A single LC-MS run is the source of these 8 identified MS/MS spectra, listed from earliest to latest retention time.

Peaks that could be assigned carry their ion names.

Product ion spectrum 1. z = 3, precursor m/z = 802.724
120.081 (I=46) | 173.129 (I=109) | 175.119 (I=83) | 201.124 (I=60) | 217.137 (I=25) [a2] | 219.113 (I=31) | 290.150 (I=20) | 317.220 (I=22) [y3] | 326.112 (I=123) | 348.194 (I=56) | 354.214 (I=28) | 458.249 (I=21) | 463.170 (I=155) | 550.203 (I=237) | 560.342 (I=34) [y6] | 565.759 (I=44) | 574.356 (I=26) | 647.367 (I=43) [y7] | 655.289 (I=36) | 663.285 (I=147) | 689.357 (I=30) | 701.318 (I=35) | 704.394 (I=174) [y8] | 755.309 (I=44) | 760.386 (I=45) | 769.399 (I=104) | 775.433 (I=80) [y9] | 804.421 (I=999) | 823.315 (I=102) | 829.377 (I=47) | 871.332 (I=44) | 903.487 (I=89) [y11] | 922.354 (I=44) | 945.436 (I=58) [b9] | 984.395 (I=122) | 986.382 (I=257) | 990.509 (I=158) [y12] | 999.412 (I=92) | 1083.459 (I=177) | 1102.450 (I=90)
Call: MIGESQEAVGAGASGASGAAGSGSVLGK - probable
Explained intensity: 16%

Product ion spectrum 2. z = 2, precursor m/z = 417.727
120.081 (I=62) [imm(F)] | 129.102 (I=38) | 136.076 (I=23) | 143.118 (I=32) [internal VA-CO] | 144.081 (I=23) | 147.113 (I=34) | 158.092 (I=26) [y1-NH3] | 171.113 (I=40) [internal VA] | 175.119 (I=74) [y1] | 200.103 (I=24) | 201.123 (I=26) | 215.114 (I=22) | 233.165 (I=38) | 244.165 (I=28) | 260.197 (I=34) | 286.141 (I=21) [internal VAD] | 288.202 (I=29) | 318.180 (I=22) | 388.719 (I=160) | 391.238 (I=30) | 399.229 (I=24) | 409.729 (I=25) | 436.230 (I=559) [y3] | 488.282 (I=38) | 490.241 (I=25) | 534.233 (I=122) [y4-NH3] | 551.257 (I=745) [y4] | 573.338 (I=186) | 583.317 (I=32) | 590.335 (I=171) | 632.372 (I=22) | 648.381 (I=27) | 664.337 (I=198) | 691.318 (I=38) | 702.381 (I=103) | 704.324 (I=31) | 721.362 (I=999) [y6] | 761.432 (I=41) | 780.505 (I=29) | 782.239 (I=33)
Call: IVADNFR - probable
Explained intensity: 63%

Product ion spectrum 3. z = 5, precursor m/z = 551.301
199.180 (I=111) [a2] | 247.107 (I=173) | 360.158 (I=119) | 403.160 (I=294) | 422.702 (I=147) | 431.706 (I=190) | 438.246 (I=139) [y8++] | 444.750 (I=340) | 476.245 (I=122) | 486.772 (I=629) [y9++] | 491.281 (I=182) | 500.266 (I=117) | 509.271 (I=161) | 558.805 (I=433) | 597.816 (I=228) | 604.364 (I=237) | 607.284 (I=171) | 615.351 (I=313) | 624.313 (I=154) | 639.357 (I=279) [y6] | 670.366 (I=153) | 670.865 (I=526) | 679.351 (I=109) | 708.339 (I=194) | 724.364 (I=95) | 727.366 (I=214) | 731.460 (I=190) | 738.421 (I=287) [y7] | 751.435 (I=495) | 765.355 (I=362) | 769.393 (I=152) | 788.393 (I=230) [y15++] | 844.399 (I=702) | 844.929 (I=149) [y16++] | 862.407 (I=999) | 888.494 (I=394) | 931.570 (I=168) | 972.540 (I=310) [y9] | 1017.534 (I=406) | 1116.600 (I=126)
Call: LLTPFLEHLISEGSKDPHVHNALGK - probable
Explained intensity: 20%
Likely interfering peptide: EYQIVEHFLGSSLK (3+), giving 491.281 [y5], 604.364 [y6], 751.435 [y7], 888.494 [y8], 1017.534 [y9], 1116.600 [y10]

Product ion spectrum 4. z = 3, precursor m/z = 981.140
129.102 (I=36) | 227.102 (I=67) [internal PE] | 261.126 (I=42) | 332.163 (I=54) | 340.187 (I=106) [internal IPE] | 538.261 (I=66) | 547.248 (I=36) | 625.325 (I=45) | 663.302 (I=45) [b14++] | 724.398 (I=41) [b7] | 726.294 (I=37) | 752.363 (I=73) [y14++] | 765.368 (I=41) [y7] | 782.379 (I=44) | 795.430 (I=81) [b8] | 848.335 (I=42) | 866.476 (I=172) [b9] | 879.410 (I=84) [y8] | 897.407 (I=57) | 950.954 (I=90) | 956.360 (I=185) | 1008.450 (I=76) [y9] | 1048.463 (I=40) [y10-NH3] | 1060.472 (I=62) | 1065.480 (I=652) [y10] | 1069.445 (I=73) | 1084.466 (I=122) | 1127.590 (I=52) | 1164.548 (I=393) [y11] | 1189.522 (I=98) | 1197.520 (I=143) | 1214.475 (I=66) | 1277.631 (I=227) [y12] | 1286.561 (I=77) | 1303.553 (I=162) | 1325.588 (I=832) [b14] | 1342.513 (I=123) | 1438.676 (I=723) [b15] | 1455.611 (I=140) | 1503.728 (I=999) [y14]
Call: AGIKPQEAAGGDDDIPELVGENFEEAAKA - probable
Explained intensity: 72%
Likely interfering peptide: VDFNALNEYDMINNYK (2+), giving 538.261 [y4], 547.248 [b5], 782.379 [y6], 897.407 [y7], 1060.472 [y8], 1189.522 [y9], 1303.553 [y10]

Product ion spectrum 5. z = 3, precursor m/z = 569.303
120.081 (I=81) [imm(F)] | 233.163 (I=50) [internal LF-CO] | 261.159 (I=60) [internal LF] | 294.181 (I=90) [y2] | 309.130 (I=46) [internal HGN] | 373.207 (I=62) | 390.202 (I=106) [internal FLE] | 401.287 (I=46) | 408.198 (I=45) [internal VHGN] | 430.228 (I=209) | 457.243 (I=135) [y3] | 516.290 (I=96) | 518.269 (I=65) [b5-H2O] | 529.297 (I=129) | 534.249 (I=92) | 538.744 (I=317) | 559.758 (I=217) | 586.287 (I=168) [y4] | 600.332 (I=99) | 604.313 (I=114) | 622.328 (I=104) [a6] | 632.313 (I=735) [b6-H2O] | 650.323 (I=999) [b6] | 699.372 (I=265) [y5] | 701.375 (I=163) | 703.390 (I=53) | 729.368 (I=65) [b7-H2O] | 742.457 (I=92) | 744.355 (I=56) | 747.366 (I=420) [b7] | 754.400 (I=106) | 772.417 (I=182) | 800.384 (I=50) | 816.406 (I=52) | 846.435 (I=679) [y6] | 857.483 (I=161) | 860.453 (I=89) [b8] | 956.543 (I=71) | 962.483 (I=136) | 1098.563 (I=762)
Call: EIVHGNPLFLEYFK - confident
Explained intensity: 56%

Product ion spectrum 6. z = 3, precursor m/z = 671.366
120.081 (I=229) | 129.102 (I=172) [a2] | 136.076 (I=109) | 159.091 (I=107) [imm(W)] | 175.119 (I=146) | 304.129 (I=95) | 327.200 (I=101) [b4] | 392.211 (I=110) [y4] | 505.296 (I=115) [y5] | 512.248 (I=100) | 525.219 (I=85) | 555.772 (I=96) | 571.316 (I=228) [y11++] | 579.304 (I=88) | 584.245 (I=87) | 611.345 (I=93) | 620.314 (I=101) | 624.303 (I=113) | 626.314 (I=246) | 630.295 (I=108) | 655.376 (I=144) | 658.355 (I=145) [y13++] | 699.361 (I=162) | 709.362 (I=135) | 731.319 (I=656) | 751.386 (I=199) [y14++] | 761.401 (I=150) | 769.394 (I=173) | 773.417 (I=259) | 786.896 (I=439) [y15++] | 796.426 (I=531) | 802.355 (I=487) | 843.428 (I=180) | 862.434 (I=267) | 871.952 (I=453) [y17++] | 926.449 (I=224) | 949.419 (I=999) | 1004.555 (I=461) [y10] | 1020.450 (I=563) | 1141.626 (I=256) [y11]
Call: GVLGLAWSSHDASLLLSSAK - probable
Explained intensity: 30%

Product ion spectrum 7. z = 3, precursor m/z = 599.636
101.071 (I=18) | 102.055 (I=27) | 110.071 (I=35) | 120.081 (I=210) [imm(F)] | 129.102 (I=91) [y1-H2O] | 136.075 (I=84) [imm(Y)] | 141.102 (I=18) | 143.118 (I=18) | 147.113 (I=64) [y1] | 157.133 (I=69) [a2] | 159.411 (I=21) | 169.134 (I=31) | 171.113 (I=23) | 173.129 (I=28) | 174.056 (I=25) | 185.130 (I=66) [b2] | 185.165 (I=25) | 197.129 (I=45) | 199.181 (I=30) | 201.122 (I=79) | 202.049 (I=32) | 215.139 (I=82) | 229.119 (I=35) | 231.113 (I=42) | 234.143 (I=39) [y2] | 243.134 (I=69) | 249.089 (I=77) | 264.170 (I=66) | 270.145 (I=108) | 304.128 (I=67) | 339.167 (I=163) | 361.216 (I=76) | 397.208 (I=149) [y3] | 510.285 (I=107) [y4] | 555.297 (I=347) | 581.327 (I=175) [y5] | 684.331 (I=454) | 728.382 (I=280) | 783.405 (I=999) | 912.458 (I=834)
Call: ALFM[Oxidation]TALM[Oxidation]TGFAIYSK - probable
Explained intensity: 20%

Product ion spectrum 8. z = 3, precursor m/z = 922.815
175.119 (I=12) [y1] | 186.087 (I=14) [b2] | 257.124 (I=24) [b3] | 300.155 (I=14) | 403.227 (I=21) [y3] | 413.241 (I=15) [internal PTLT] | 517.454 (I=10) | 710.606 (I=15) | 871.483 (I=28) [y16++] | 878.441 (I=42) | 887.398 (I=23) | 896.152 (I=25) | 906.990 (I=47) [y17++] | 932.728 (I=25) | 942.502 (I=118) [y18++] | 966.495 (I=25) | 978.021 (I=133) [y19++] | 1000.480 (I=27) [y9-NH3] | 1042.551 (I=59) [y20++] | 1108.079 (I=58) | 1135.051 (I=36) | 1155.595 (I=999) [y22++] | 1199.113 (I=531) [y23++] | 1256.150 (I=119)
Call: GQALSPEEAAAAAEALLRPTLTSDLDR - probable
Explained intensity: 84%

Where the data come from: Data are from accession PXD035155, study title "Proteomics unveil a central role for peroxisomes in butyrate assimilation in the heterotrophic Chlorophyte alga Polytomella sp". The sample is from Polytomella sp. SAG 198.80. Sample details: strain: SAG 198.80; material: cells; medium: HBP medium with butyrate (1 gC/L); time: exponential growth phase. Proteins were proteolysed with trypsin. Mass spectrometer: Q Exactive HF.